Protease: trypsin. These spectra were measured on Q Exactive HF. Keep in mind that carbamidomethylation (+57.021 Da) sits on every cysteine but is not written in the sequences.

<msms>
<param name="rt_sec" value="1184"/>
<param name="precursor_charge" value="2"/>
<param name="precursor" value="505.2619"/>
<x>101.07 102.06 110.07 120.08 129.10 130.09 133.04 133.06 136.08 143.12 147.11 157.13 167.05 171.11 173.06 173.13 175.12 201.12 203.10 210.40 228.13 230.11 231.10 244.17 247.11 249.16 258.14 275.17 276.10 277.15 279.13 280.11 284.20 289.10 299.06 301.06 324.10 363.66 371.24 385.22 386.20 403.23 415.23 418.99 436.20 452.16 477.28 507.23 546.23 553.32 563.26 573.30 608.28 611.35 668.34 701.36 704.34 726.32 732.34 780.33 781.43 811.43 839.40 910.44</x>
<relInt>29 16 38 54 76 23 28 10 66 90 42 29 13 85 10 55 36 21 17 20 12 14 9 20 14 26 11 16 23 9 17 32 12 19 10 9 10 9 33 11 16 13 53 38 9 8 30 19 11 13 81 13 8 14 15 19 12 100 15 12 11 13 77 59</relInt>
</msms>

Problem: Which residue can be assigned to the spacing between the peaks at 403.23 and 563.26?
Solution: The residue mass of cysteine (C) with carbamidomethylation is 160.03, which matches the gap of 160.03.

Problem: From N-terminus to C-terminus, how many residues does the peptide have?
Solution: A total of 8 residues.

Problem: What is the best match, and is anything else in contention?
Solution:
  VALYCQQK, probability 99%

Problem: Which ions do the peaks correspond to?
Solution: 101.07 immonium Q | 129.10 y1-H2O | 130.09 y1-NH3 | 133.04 immonium C(cam) | 136.08 immonium Y | 143.12 a2 | 147.11 y1 | 171.11 b2 | 249.16 internal-LY-CO | 258.14 y2-NH3 | 275.17 y2 | 277.15 internal-LY | 284.20 b3 | 289.10 internal-CQ | 324.10 internal-YC | 363.66 y5++ | 385.22 y3-H2O | 386.20 y3-NH3 | 403.23 y3 | 452.16 internal-YCQ | 546.23 y4-NH3 | 563.26 y4 | 726.32 y5 | 839.40 y6 | 910.44 y7

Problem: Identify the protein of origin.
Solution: Abl interactor 2-like (LOC116302958, A0A6P8IN58, Actinia tenebrosa), residues 33 to 40.

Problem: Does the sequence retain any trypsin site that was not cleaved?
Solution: None present.

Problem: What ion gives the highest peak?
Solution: m/z 726.32 corresponds to y5, i.e. the last 5 residues (YCQQK), charge 1+.